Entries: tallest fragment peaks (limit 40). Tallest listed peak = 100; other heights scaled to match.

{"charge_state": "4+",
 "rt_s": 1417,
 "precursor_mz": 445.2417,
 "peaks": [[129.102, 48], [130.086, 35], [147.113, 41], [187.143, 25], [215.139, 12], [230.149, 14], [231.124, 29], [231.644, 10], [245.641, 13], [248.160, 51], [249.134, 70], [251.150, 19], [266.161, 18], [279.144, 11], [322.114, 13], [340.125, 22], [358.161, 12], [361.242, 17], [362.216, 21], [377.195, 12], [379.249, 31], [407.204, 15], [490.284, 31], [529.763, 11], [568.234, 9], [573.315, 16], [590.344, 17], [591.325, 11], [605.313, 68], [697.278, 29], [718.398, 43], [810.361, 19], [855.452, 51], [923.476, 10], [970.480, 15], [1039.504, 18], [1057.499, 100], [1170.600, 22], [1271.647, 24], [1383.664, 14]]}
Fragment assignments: 147.11 y1+; 248.16 y2+; 361.24 y3+; 490.28 y4+; 605.31 y5+; 718.40 y6+; 855.45 y7+; 970.48 y8+; 1170.60 y10+; 1271.65 y11+; 266.16 b2+; 379.25 b3+; 129.10 y1-H2O+; 130.09 y1-NH3+; 230.15 y2-H2O+; 1039.50 y9-H2O+; 249.13 b2-NH3+; 362.22 b3-NH3+; 245.64 b4-NH3++; 590.34 b5-H2O+; 591.33 b5-NH3+; 187.14 int TL-CO; 215.14 int TL; 251.15 int HL; 322.11 int SDH-H2O; 340.13 int SDH; 358.16 int IDE
Shortlist:
1. KHLQTLSDHIDEITK, 99%
Elemental formula: C77H128N22O26
Calculated monoisotopic mass: 1776.9370 Da
Precursor mass error: +0.4 ppm
Intensity explained: 73%
Cleavages seen: 12 of 14
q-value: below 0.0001
Organism: Sordaria macrospora
Observed mass: 1776.938 Da

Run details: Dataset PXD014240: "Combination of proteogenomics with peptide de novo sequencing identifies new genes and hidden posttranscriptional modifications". Species: Sordaria macrospora. Sample details: strain: R19027 (wild type); genotype: wild type; genome: PRJNA391581; material: mycelium; time: 7 days; medium: BMM liquid medium; method: trypsin digestion, pH 8. Digestion was done with trypsin.